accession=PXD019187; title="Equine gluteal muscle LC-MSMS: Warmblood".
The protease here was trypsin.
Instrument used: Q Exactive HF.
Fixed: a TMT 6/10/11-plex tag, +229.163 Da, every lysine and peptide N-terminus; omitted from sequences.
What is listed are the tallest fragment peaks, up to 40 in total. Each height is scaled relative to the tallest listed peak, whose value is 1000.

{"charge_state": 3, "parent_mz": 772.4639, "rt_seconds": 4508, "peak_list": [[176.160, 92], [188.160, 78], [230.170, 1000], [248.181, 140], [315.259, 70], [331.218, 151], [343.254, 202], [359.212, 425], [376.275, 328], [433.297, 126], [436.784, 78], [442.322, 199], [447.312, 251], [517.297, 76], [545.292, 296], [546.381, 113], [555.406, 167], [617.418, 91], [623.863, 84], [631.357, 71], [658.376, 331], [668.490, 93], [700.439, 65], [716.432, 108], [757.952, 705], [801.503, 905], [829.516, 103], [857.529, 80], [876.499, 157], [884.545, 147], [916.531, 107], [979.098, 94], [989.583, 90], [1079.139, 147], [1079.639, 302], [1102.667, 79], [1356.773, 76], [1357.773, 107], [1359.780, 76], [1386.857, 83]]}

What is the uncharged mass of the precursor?
The m/z less the proton mass (1.00728), all multiplied by 3, is 2314.370 Da.

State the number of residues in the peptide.
It contains 15 residues.

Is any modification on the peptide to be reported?
No, none.

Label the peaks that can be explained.
| m/z | ion |
|---|---|
| 376.275 | y1 +K |
| 447.312 | y2 +A |
| 546.381 | y3 +V |
| 617.418 | y4 +A |
| 801.503 | y6 +PS |
| 916.531 | y7 +D |
| 716.432 | y10++ +SAK |
| 829.516 | y12++ +LL |
| 979.098 | y14++ +WL |
| 359.212 | b1 +E |
| 545.292 | b2 +W |
| 658.376 | b3 +L |
| 884.545 | b5 +LL |
| 700.439 | b8++ +SAK |
| 757.952 | b9++ +D |
| 331.218 | a1 |
| 517.297 | a2 |
| 631.357 | int SAKD |
| 230.170 | whole tag |

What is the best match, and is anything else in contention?
EWLLLSAKDPSAVAK
Probability correct: 99%
Other contenders: -

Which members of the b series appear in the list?
b1, b2, b3, b5, b8 and b9.